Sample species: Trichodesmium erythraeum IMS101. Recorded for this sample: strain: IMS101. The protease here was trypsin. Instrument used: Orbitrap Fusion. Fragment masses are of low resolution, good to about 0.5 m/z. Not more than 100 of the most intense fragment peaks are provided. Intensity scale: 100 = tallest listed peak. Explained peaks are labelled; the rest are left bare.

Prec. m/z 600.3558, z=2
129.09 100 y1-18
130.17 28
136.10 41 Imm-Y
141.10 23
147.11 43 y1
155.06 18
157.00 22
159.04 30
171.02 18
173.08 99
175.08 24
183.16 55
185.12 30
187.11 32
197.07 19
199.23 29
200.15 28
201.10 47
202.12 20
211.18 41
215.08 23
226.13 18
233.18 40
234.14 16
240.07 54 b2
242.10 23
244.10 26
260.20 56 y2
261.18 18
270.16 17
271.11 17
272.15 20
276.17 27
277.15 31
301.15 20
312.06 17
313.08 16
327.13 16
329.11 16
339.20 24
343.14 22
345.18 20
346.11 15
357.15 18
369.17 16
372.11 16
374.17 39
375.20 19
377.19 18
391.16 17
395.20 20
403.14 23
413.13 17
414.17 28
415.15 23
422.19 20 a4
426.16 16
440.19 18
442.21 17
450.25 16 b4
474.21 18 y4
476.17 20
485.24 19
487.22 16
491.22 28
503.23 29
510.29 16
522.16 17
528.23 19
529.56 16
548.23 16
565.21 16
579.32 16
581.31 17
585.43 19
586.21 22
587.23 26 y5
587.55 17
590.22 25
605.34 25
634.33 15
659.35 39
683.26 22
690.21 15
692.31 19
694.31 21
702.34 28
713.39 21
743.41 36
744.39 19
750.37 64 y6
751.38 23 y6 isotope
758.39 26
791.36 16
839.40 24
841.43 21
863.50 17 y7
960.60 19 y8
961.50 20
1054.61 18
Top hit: [Gln->pyro-Glu]-QKPIYLVDLK (prob. 90%)
PTMs: cyclisation to pyroglutamate on the N-terminus
Formula: C58H94N12O15
Matched intensity: 20%
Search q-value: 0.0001
Source protein: Cofactor assembly of complex C subunit B (Tery_0953, Q117I1)
Residues the ladder does not order: Q1-K2, V7-D8